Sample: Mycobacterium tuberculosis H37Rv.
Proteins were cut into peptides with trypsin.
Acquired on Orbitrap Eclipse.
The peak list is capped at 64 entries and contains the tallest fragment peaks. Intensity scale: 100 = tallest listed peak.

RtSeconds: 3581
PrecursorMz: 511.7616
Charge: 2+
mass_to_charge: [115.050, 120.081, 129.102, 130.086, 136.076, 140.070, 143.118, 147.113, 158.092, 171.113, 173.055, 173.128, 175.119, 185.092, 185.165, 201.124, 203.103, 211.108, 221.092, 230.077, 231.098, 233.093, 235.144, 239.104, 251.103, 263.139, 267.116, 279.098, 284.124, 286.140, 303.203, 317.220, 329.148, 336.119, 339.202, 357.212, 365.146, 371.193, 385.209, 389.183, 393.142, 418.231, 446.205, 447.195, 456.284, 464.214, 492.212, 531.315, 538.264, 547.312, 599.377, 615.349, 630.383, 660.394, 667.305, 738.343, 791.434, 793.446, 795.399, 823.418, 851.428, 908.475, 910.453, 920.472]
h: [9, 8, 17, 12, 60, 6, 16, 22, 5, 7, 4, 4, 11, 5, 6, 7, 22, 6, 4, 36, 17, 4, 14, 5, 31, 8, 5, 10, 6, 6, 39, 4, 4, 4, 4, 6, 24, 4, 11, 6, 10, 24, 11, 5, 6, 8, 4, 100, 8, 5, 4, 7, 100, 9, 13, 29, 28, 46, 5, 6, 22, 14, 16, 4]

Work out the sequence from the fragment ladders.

The precursor has m/z 511.7616 and charge 2+, which gives a neutral mass of 1021.509 Da.

y ladder from the C-terminus, baseline water + proton = 19.018:
y1 147.113: +128.095 = K
y 303.203: +156.090 = a gap that could be R, or G + V
y 418.231: +115.028 = D
y 531.315: +113.084 = L/I
y 630.383: +99.068 = V
y 793.446: +163.063 = Y
y 908.475: +115.029 = D
Whole peptide (MH+) minus the last y ion: 114.04 = a mass that would fit N, or G + G

b ions in order from the N-terminus, measured from a proton (1.007):
b 115.050: +114.043 = a mass that would fit N, or G + G
b 230.077: +115.027 = D
b 393.142: +163.065 = Y
b 492.212: +99.070 = V

Sequence with mass gaps: [114.043 Da]DYVLD[156.090 Da]K. Mass does not tell L from I, so L stands for either.

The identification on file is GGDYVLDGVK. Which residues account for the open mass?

114.043: GG, 114.043 by calculation
156.090: GV, 156.090 by calculation
Total: 1021.508 Da calculated, 1021.509 Da from the precursor.

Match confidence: high, 99%
Ion assignments: b2 at 115.050 | y1-H2O at 129.102 | y1-NH3 at 130.086 | imm. Y at 136.076 | y1 at 147.113 | internal GD at 173.055 | b3 at 230.077 | internal YV-CO at 235.144 | internal DY-CO at 251.103 | internal YV at 263.139 | internal DY at 279.098 | internal LDG at 286.140 | y3 at 303.203 | internal GDY at 336.119 | a4 at 365.146 | internal VLDG at 385.209 | b4 at 393.142 | y4 at 418.231 | a5 at 464.214 | b5 at 492.212 | y5 at 531.315 | y6 at 630.383 | y7 at 793.446 | y8 at 908.475